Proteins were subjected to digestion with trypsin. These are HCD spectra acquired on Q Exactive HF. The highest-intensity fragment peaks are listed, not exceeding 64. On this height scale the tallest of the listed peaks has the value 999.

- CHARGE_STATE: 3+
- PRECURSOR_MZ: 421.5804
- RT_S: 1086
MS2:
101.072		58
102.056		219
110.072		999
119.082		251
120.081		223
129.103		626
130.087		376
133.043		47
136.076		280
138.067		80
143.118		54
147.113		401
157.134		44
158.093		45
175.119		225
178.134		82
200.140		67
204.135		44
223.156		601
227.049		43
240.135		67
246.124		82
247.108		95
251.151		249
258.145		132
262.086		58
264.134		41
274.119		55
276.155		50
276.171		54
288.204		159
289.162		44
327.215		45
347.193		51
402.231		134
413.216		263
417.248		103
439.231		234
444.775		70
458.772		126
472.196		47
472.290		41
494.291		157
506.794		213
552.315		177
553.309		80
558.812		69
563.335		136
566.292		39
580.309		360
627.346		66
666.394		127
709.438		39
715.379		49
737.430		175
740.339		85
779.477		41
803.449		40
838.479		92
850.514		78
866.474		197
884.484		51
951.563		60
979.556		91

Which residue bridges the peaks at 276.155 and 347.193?
Measured gap 71.038 versus residue mass 71.037: a match to alanine (A).

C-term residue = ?
Residue: lysine (K).

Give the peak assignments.
147.113 y1 +K, 276.155 y2 +E, 347.193 y3 +A, 506.794 y9^2, 563.335 y10^2 +I, 251.151 b2 +HI, 803.449 b7, 402.231 b7^2, 458.772 b8^2 +I, 494.291 b9^2 +A, 558.812 b10^2 +E, 129.103 y1-H2O, 130.087 y1-NH3, 258.145 y2-H2O, 223.156 a2, 327.215 int(GIR), 102.056 immonium E, 110.072 immonium H

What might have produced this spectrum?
{"HIGIRPEIAEK": 0.99}

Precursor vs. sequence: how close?
The calculated value is m/z 421.5787, and the resulting error is +4.0 ppm.

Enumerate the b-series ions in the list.
b2, b7, b8, b9 and b10.

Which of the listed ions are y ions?
y1, y2, y3, y9 and y10.